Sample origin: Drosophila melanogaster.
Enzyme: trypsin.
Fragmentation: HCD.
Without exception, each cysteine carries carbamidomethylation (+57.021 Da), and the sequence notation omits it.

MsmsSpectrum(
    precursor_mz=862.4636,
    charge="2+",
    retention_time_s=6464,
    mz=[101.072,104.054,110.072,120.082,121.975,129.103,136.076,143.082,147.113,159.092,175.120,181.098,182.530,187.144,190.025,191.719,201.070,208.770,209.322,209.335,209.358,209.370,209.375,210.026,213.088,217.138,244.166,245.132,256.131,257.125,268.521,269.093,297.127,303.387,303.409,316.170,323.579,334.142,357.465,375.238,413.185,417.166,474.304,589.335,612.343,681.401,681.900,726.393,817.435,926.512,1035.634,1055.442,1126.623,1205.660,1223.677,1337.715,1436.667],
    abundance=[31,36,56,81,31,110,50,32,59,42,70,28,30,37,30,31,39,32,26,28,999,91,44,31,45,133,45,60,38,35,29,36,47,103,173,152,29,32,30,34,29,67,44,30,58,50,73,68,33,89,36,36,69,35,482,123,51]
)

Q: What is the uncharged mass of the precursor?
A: Taking the proton mass 1.00728 off the m/z and then multiplying by 2 gives 1722.913 Da.

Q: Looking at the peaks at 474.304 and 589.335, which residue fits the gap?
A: Peak-to-peak difference 115.031; matches aspartate (D), residue mass 115.027.

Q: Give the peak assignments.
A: y1+ +R (175.12); y3+ +IS (375.24); y4+ +V (474.30); y5+ +D (589.34); y6+ +H (726.39); y8+ +SL (926.51); y10+ +SL (1126.62); y11+ +P (1223.68); y11++ (612.34); y12+ +N (1337.72); b2+ +ML (245.13); b3+ +A (316.17); y11-H2O+ (1205.66); a2+ (217.14); internal-AAN (257.13); immonium M (104.05); immonium H (110.07)

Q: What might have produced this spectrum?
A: {"MLAANPSLSLHDVISR": "firm, 99%"}

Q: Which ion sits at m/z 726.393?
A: What appears at m/z 726.393 is y6+, namely the last 6 residues (HDVISR), charge 1+.

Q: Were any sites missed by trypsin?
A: No.